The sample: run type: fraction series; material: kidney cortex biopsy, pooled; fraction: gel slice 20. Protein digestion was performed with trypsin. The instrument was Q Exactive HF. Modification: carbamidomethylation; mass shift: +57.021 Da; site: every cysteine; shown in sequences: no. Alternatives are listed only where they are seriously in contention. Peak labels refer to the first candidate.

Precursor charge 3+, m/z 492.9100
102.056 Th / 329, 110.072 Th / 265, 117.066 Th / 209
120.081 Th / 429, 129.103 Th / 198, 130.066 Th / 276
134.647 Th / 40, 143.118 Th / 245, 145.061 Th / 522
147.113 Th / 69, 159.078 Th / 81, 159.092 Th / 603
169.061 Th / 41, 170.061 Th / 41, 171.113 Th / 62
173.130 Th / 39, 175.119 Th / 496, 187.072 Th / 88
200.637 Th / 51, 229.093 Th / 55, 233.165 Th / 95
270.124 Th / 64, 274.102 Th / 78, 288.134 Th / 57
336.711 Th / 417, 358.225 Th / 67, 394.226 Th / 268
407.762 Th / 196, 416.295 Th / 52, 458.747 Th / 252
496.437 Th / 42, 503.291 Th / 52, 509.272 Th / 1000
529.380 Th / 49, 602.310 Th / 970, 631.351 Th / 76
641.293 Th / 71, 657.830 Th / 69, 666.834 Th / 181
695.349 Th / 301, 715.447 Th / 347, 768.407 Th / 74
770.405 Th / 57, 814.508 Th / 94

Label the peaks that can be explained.
mz,ion
509.272,y(8) 2+
602.310,y(9) 2+
159.092,imm W
145.061,b(2)
175.119,y(1)
336.711,y(5) 2+
102.056,imm E
695.349,y(11) 2+
394.226,y(6) 2+
458.747,y(7) 2+
117.066,a(2)
666.834,y(10) 2+
187.072,int. GE
159.078,int. GE-CO
274.102,b(3)
657.830,y(10)-H2O 2+
270.124,int. WT-H2O
288.134,int. WT
169.061,int. GE-H2O

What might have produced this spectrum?
SGEWTEDEVLRR
Estimated confidence: 99%

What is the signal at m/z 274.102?
m/z 274.102, ion b(3), the first 3 residues (SGE), charge 1+.

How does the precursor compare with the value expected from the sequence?
The theoretical m/z is 492.9074, which gives an error of +5.2 ppm.